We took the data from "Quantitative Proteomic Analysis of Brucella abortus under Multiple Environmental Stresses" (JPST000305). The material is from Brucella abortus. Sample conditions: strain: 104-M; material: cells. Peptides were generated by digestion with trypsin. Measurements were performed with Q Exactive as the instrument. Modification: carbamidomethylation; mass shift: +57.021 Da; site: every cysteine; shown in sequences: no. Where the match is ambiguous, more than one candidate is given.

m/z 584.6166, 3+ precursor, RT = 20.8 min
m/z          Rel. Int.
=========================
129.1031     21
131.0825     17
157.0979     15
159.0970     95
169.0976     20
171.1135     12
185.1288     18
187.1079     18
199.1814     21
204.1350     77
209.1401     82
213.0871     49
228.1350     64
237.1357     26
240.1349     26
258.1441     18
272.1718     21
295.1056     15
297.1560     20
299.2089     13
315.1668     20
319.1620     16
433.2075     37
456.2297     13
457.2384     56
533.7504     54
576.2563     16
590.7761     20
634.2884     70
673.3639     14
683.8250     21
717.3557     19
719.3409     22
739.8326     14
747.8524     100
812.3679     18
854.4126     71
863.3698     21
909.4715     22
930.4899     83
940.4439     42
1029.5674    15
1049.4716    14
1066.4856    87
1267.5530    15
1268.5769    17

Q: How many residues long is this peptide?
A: 18 residues long.

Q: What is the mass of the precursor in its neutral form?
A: Mass (neutral) 1750.828 Da, computed as (m/z − 1.00728) × 3.

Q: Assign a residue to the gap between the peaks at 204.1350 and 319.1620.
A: gap=115.0270; residue=aspartate (D); residue mass=115.0269

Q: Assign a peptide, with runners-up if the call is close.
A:
#1 ASVGAVSNPDHGNINDGK 99%

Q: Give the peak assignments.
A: y1-H2O (129.1031); a2 (131.0825); int(VG) (157.0979); int(AV) (171.1135); y2-NH3 (187.1079); y2 (204.1350); int(PD) (213.0871); int(NI) (228.1350); b3-H2O (240.1349); b3 (258.1441); b4-H2O (297.1560); b4 (315.1668); y3 (319.1620); y4 (433.2075); y10^2+ (533.7504); y11^2+ (590.7761); y12^2+ (634.2884); y13^2+ (683.8250); y7 (717.3557); y14^2+ (719.3409); y15^2+ (747.8524); y8 (854.4126); y10-NH3 (1049.4716); y10 (1066.4856)

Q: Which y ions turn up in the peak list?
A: y2, y3, y4, y7, y8, y10, y11, y12, y13, y14 and y15.